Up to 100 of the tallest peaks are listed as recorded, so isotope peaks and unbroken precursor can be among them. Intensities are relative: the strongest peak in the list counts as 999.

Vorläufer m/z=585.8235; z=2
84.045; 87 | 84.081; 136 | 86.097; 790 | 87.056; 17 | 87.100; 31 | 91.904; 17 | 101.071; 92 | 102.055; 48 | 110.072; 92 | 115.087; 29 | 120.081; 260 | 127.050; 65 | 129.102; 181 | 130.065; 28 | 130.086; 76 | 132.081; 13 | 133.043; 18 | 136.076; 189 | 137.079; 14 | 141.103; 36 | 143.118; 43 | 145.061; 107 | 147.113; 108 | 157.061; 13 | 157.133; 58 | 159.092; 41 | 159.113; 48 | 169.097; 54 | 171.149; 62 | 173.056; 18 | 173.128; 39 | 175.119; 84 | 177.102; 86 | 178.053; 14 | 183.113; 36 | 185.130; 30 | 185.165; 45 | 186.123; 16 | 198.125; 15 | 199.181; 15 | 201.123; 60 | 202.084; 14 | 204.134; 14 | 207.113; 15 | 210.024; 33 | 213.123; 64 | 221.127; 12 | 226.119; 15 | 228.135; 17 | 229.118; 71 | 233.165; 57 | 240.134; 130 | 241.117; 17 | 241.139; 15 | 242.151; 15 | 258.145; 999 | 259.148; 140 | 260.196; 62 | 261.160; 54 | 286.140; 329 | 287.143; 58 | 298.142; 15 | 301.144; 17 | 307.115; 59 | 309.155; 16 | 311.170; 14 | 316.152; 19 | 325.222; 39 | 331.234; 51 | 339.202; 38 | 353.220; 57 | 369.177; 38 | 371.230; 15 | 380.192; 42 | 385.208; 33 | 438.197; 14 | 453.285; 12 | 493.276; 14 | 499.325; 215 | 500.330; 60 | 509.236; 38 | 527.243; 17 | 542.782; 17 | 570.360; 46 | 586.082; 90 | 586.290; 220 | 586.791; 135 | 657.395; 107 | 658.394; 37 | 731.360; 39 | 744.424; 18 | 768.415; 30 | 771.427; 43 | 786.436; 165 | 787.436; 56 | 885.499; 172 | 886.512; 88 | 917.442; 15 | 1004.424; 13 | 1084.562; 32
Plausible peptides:
* (cam)-DLVESAPAALK, probability 60%
* D(cam)LVESAPAALK, probability 25%
Positional isomers that this scan does not fully resolve.
Precursor neutral mass: 1169.632 Da
Ion assignments for the first candidate: [(84.045, "immonium E-H2O"), (84.081, "immonium K-NH3"), (86.097, "immonium L/I"), (87.100, "immonium L/I 13C"), (102.055, "immonium E"), (129.102, "y1-H2O"), (130.086, "y1-NH3"), (141.103, "internal AP-CO"), (145.061, "a1"), (147.113, "y1"), (157.133, "internal AL-CO"), (169.097, "internal AP"), (173.056, "b1"), (185.130, "internal AL"), (201.123, "internal VE-CO"), (229.118, "internal VE"), (240.134, "internal APA"), (241.139, "internal APA 13C"), (258.145, "a2"), (259.148, "a2 13C"), (260.196, "y2"), (286.140, "b2"), (287.143, "b2 13C"), (298.142, "internal VES-H2O"), (311.170, "internal APAA"), (316.152, "internal VES"), (331.234, "y3"), (353.220, "internal PAAL"), (385.208, "b3"), (499.325, "y5"), (500.330, "y5 13C"), (570.360, "y6"), (657.395, "y7"), (658.394, "y7 13C"), (786.436, "y8"), (787.436, "y8 13C"), (885.499, "y9")]

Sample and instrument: Cleaved with trypsin. The mass spectrometer used was Q Exactive HF, with HCD as the fragmentation method.